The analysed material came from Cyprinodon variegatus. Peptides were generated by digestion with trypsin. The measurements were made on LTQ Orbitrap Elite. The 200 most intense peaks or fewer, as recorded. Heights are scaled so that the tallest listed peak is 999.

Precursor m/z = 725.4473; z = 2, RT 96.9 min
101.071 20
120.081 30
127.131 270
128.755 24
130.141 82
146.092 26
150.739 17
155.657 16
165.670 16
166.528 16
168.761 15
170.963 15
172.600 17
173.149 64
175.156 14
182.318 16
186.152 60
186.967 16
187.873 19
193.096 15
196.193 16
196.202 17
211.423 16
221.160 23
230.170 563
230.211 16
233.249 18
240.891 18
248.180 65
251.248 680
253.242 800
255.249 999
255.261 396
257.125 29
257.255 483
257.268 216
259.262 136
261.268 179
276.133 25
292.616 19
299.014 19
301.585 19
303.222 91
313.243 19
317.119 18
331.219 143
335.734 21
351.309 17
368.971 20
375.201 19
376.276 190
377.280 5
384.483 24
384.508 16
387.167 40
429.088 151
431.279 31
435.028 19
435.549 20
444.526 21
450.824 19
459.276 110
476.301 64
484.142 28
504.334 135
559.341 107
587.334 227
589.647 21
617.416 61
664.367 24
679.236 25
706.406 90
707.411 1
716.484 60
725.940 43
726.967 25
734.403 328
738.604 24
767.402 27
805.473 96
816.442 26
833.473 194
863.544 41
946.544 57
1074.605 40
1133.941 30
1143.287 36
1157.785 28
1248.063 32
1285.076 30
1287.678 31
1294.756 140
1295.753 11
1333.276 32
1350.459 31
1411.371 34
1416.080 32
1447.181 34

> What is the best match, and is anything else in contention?
[+229.1629]-TQQFVIQK[+229.1629] (99%)

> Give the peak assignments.
imm(Q) at 101.071 | imm(F) at 120.081 | reporter ion at 127.131 | reporter ion at 130.141 | cleaved tag at 230.170 | a1 at 303.222 | b1 at 331.219 | internal QFV at 375.201 | y1 at 376.276 | y1+i at 377.280 | a2 at 431.279 | b2 at 459.276 | y2 at 504.334 | a3 at 559.341 | b3 at 587.334 | y3 at 617.416 | a4 at 706.406 | a4+i at 707.411 | y4 at 716.484 | b4 at 734.403 | a5 at 805.473 | b5-NH3 at 816.442 | b5 at 833.473 | y5 at 863.544 | b6 at 946.544 | b7 at 1074.605

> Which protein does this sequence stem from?
Alpha-L-fucosidase (A0A3Q2D1D6), residues 187 to 194.

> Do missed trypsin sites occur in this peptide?
It has none.